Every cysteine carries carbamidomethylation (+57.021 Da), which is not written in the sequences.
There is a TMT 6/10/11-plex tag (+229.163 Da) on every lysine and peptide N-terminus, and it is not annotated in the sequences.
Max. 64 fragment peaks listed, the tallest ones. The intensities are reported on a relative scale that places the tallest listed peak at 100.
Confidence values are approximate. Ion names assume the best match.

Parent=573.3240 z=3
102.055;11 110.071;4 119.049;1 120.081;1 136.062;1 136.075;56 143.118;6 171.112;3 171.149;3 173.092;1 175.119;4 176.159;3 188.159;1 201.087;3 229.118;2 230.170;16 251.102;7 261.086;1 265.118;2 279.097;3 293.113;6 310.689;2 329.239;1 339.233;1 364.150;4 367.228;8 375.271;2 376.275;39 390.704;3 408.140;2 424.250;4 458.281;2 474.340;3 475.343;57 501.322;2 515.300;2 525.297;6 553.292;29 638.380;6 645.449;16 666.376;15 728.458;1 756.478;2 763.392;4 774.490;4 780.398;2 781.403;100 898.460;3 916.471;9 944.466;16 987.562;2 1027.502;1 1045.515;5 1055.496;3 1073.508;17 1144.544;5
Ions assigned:
ion	m/z
imm. E	102.055
imm. H	110.071
imm. Y	136.075
internal AV-28	143.118
internal AV	171.112
internal EA-28	173.092
internal EA	201.087
internal ID	229.118
intact tag	230.170
internal DY-28	251.102
internal YE-28	265.118
internal DY	279.097
internal YE	293.113
a1	339.233
internal YEA	364.150
b1	367.228
y1	376.275
internal DYE	408.140
b2	424.250
y2	475.343
a3	525.297
b3	553.292
a4	638.380
y4	645.449
b4	666.376
y5-18	756.478
b5-18	763.392
y5	774.490
b5	781.403
a6	916.471
b6	944.466
a7	1045.515
b7-18	1055.496
b7	1073.508
b8	1144.544
Putative IDs:
1. HGEIDYEAVVK, probability 99%
Chemical formula: C72[13C]8H126N16[15N]2O23 | Monoisotopic mass: 1716.9452 Da | Mass error: +2.9 ppm | Intensity explained: 92% | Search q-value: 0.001 | Protein match: AAA+ ATPase domain-containing protein (NEMVEDRAFT_v1g215693, A7SQ60) | Location: 325-335 | Order not shown by the fragments: none

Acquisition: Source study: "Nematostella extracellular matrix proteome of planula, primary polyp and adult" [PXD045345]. organism=Nematostella vectensis. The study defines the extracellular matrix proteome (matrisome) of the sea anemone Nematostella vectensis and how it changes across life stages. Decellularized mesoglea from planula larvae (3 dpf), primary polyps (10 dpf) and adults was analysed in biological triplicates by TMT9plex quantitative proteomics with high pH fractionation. Conditions of this sample: material: decellularized mesoglea (extracellular matrix). Proteolysis: trypsin. These spectra were measured on Q Exactive.